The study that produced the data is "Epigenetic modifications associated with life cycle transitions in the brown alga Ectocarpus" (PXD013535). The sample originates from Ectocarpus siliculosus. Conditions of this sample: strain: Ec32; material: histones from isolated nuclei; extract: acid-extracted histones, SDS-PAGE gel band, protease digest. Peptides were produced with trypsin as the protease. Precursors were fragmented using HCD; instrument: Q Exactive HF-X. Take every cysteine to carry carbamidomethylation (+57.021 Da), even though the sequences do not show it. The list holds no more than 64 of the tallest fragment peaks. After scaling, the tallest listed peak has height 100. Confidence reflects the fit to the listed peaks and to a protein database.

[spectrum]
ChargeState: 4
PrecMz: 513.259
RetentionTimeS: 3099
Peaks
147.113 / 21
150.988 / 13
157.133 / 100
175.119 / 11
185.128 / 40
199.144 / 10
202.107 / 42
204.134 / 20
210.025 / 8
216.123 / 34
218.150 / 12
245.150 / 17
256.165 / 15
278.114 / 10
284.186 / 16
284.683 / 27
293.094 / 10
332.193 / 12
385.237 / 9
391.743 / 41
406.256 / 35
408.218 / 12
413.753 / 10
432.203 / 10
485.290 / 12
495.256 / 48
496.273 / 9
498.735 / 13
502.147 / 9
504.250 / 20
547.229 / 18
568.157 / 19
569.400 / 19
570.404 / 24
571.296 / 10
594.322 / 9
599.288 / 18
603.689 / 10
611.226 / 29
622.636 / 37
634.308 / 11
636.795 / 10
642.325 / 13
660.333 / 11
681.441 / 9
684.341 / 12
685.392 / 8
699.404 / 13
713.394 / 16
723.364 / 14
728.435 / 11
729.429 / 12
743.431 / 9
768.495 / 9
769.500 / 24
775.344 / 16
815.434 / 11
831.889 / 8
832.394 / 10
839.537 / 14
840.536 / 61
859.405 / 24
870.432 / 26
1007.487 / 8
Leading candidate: ALNDRNVPYHFEYNLGK 99%
Mods: none; Formula: C93H136N26O27; Calculated mass: 2049.0068 Da; Explained intensity: 28%; Bond coverage: 10 of 16; Protein match: Uncharacterized protein (Esi_0003_0047, D7FVV2); Neutral mass: 2049.007 Da
Identified fragments: y1 +K 147.113; y2 +G 204.134; y5 +YNL 594.322; y6 +E 723.364; y7 +F 870.432; y8 +H 1007.487; y8^2 504.250; y10^2 +PY 634.308; y15^3 622.636; y16^3 +L 660.333; b2 +AL 185.128; b6 684.341; a2 157.133
Probable second peptide in the scan: ALAAQPLLVK/2 at m/z 512.33, with b3 256.165; y5 569.400; y7 768.495; y8 839.537